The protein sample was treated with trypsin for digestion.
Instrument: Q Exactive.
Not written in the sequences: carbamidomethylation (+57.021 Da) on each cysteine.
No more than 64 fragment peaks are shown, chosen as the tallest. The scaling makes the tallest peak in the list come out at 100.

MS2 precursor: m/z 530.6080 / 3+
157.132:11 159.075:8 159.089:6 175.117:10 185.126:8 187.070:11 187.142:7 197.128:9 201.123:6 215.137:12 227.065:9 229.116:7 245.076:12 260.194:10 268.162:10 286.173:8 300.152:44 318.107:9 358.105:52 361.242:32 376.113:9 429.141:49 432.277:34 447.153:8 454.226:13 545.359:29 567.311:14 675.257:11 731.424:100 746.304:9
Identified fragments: {"y2": 260.194, "y3": 361.242, "y4": 432.277, "y5": 545.359, "y7": 731.424, "b2": 245.076, "b3": 376.113, "b4": 447.153, "b6": 675.257, "b7": 746.304, "b2-H2O": 227.065, "b3-H2O": 358.105, "b4-H2O": 429.141, "int(AL-CO)": 157.132, "int(DA-CO)": 159.075, "int(AL)": 185.126, "int(DA)": 187.070, "int(TI-CO)": 187.142, "int(TI-H2O)": 197.128, "int(LD-CO)": 201.123, "int(TI)": 215.137, "int(LD)": 229.116, "int(IAT-H2O)": 268.162, "int(IAT)": 286.173, "int(ALD)": 300.152, "int(N[+0.9840]MA)": 318.107}
Best candidate: EN[+0.9840]MALDALGEIATIK
Chance of being right: 95%
Modifications: deamidation on N2; Formula: C68H116N16O25S